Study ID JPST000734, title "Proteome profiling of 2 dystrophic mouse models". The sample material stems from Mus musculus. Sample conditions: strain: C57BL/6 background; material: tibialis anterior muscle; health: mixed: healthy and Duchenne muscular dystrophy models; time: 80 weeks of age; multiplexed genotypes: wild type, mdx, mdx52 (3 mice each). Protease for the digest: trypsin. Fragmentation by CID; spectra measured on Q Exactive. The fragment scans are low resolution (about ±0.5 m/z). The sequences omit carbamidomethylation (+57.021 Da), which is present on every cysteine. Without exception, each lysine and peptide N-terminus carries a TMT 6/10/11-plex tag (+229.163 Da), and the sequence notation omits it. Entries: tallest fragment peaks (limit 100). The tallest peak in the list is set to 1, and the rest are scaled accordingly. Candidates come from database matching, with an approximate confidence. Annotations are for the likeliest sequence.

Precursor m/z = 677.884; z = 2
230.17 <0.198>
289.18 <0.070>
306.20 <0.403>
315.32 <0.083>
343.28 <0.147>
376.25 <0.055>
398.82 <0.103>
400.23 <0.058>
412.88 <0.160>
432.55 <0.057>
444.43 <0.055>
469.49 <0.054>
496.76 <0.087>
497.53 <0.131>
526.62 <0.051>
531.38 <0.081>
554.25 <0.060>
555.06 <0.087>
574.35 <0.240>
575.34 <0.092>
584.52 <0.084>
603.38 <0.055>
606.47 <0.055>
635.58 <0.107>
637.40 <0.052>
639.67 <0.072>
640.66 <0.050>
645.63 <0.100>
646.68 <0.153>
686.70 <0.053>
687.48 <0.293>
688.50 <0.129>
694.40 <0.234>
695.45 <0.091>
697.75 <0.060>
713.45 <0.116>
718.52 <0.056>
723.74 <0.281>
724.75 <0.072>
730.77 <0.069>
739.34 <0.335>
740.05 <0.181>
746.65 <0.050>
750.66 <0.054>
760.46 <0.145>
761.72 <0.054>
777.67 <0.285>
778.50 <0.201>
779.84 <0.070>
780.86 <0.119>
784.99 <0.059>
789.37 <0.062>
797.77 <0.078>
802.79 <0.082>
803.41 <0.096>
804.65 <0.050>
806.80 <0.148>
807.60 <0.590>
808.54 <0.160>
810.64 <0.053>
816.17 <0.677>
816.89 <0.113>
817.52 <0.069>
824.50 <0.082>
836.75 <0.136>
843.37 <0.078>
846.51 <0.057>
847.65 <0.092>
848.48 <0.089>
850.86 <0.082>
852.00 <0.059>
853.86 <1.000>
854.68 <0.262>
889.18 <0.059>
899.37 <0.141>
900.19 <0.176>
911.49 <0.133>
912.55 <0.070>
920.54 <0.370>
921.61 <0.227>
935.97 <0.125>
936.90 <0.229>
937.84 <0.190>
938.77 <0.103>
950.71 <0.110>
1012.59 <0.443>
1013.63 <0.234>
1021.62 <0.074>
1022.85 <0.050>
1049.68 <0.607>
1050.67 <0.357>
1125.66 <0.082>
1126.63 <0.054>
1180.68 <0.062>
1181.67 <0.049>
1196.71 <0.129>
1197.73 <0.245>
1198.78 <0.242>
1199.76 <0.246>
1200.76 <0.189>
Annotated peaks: 306.20 -> y2 +MR, 824.50 -> y6, 412.88 -> y6^2, 911.49 -> y7 +S, 1012.59 -> y8 +T, 343.28 -> b1 +I, 444.43 -> b2 +T, 531.38 -> b3 +S, 694.40 -> b4 +Y, 807.60 -> b5 +L, 920.54 -> b6 +L, 1049.68 -> b7 +E, 1180.68 -> b8 +M, 289.18 -> y2-NH3, 315.32 -> a1, 1021.62 -> a7, 695.45 -> b4 13C, 808.54 -> b5 13C, 912.55 -> y7 13C, 921.61 -> b6 13C, 1013.63 -> y8 13C, 1050.67 -> b7 13C, 1181.67 -> b8 13C
Rank 1: ITSYLLEMR [0.99]
Mods: only the fixed ones | Elemental formula: C58[13C]4H104N13[15N]O17S | Theoretical neutral mass: 1353.7529 Da | Matched intensity: 32% | Cleavages seen: 8 of 8 | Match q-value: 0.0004 | From protein: Titin (Ttn, A2ASS6) | Location: 30366-30374 | Order not fixed by the main ion series: none